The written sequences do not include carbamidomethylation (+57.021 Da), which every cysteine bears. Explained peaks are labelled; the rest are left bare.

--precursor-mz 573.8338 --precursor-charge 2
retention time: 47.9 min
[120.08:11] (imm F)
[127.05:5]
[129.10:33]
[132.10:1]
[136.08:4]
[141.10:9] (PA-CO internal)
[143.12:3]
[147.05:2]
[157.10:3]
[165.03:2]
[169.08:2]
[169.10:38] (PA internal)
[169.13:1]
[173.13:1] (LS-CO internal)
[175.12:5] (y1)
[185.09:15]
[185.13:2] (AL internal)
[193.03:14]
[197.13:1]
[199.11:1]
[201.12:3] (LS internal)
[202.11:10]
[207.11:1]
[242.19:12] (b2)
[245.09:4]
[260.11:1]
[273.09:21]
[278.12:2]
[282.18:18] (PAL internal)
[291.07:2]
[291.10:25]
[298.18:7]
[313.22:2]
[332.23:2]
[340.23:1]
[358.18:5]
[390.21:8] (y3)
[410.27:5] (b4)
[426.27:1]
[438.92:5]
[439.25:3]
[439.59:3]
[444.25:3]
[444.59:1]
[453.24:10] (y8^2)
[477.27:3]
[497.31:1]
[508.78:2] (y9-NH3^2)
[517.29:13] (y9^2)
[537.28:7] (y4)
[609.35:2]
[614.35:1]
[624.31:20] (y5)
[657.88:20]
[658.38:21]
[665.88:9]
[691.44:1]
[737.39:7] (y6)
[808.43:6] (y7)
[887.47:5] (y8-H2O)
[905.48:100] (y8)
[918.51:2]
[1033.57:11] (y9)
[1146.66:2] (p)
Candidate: IKPALSFSQR (near certain)
Chemical formula: C52H87N15O14
Monoisotopic mass: 1145.6557 Da
Organism: Homo sapiens
Neutral mass: 1145.653 Da

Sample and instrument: Sample source (organism): Homo sapiens. Fragmentation was done with HCD.